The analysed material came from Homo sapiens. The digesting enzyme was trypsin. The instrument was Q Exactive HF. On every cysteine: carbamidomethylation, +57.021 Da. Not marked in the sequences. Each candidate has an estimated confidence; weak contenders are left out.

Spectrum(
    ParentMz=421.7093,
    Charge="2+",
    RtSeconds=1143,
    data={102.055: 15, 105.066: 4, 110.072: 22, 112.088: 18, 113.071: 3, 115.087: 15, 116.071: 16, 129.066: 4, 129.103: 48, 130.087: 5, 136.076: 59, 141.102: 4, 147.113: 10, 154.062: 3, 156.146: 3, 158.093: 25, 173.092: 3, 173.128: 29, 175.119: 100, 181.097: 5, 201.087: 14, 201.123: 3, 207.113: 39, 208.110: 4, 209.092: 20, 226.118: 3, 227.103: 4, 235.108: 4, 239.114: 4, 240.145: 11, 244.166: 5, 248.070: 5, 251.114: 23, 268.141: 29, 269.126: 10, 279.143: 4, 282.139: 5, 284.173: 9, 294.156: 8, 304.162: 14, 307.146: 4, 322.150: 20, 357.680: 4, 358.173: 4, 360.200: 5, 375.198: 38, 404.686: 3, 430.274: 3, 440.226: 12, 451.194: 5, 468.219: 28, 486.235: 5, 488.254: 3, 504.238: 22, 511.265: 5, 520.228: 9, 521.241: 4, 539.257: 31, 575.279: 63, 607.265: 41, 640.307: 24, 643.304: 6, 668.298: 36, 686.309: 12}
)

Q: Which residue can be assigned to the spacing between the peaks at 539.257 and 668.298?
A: Difference 129.041, in line with glutamate (E) (residue mass 129.043).

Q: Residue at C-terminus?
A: That is arginine (R).

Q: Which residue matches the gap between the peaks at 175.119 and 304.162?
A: The two peaks differ by 129.043; this matches glutamate (E), residue mass 129.043.

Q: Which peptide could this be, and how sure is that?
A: [-17.0265]-QRAEAER 0.99

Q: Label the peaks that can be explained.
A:
- 102.06: imm E
- 112.09: imm R-NH3
- 158.09: y1-NH3+
- 173.09: internal AE-CO
- 175.12: y1+
- 201.09: internal AE
- 240.15: a2+
- 251.11: b2-NH3+
- 268.14: b2+
- 304.16: y2+
- 322.15: b3-NH3+
- 357.68: y6-NH3++
- 358.17: y3-NH3+
- 375.20: y3+
- 440.23: a4+
- 451.19: b4-NH3+
- 468.22: b4+
- 486.24: y4-H2O+
- 504.24: y4+
- 511.27: a5+
- 521.24: b5-H2O+
- 539.26: b5+
- 575.28: y5+
- 640.31: a6+
- 668.30: b6+

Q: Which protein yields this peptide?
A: Plectin (PLEC, Q15149), residues 1964 to 1970; the same sequence is also encoded elsewhere (other genes: 2).

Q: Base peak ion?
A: Ion: y1+. m/z: 175.119. Corresponds to the last residue (R), charge 1+.

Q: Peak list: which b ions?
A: b2, b4, b5 and b6.

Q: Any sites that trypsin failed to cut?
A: The sequence shows 1: after R2.